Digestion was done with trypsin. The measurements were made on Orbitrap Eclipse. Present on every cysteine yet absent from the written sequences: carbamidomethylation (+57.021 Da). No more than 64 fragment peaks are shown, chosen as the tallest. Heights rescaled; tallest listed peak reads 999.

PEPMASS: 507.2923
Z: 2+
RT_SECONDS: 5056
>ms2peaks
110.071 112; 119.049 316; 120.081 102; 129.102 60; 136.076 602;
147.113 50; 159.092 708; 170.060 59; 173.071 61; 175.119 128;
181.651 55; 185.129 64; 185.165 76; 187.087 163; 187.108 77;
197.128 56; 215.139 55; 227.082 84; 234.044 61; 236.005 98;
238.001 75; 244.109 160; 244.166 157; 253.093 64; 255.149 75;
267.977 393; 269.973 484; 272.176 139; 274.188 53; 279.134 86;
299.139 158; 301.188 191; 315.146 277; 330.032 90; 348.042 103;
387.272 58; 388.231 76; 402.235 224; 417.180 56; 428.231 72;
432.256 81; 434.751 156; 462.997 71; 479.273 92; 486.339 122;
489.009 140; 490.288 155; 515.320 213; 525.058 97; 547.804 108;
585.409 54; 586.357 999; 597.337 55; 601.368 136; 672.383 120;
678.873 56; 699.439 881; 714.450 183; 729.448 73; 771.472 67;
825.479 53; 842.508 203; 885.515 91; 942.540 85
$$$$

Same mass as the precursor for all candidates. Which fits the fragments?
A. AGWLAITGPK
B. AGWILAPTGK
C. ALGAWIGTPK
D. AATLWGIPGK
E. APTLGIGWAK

A, peptide AGWLAITGPK. b and y ions matched in the spectrum: 11 for A, 8 for B, 6 for C, 3 for D and 2 for E.

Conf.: very strong
Ions assigned: y1-H2O (129.10), y1 (147.11), imm. W (159.09), y2 (244.17), y3 (301.19), b3 (315.15), y4 (402.24), b4 (428.23), y8-NH3 2+ (434.75), y5 (515.32), y6 (586.36), y7 (699.44), y8 (885.52), y9 (942.54)
Looks chimeric with: YYVDHQLDVIVR (3+), giving y1 (175.12), y2 (274.19), y3 (387.27), y4 (486.34), y5 (601.37), y6 (714.45), y7 (842.51)